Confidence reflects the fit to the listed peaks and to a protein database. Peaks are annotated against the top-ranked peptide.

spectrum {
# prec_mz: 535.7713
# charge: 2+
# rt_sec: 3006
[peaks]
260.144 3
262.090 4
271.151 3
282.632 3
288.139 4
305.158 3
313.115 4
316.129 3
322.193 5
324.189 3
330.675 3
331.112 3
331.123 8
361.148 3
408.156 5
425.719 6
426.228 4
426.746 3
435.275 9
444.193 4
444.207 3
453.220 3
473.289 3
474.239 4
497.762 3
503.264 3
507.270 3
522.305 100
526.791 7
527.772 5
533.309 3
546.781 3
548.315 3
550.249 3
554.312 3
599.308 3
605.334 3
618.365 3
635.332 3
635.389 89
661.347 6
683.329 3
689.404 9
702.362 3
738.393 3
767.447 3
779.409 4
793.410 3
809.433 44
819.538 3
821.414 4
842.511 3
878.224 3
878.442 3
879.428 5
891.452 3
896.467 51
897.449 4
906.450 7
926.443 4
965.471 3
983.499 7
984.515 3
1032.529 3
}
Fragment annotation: 435.275 y_3 +LFR; 522.305 y_4 +S; 635.389 y_5 +L; 809.433 y_6 +C(+71.04); 896.467 y_7 +S; 983.499 y_8 +S; 305.158 y_2-NH3; 618.365 y_5-NH3; 260.144 internal C(+71.04)L-CO; 288.139 internal C(+71.04)L
Assignment: SSSC(+71.04)LSLFR (99%)
PTMs: propionamide on C4; Elemental formula: C45H75N13O15S; Monoisotopic mass: 1069.5226 Da; Mass error: +5.1 ppm; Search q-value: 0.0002; Source protein: Nck-associated protein 1 (NCKAP1, Q9Y2A7); Protein positions: 289-297; Cleavage: one end was not made by the enzyme

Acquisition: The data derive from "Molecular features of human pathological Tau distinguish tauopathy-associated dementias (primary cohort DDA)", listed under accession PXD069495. Species: Homo sapiens. Conditions of this sample: material: cerebral cortex; clinical group: Alzheimer disease; extract: sarkosyl-insoluble fraction. Proteins were digested with trypsin. The mass spectrometer used for acquisition was timsTOF Pro.